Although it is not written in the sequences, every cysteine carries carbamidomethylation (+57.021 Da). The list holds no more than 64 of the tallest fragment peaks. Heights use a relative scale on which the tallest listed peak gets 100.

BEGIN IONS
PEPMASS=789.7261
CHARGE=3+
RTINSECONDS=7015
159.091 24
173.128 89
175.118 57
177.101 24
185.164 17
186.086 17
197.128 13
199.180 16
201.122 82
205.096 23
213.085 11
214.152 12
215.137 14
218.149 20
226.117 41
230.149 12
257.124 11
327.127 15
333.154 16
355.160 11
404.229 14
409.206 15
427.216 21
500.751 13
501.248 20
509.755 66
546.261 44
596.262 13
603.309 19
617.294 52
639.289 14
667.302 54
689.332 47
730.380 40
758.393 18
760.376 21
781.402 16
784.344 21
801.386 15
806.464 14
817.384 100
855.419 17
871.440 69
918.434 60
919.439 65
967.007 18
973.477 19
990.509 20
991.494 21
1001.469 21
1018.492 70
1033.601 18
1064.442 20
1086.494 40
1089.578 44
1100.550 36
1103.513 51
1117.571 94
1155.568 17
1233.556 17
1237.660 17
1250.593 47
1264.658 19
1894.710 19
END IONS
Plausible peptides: {"QLFRPDNFVFGQTGAGNNWAK": "50%", "QIFRPDNFVFGQTGAGNNWAK": "50%"}
The sequence fits with Ile and with Leu.
Precursor neutral mass: 2366.156 Da
Matched peaks (first sequence): 817.384 is y8, 1117.571 is b9, 201.122 is y2-NH3, 1018.492 is b8, 871.440 is b7, 509.755 is b8++, 919.439 is y9 13C, 918.434 is y9, 617.294 is y12-NH3++, 1103.513 is y11, 689.332 is y6, 1250.593 is y12, 1089.578 is a9, 1086.494 is y11-NH3, 1100.550 is b9-NH3, 177.101 is internal FG-CO, 159.091 is W immonium, 205.096 is internal FG, 1001.469 is b8-NH3, 427.216 is b7-H2O++, 760.376 is y7, 501.248 is y4-NH3, 990.509 is a8, 218.149 is y2, 973.477 is b18-H2O++, 1264.658 is b10, 186.086 is internal GQ, 1233.556 is y12-NH3, 333.154 is internal FGQ, 409.206 is y8++, 327.127 is internal PDN, 404.229 is y3, 500.751 is b8-H2O++, 214.152 is a2, 213.085 is internal PD

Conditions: The digest was prepared with trypsin. Instrument | Q Exactive.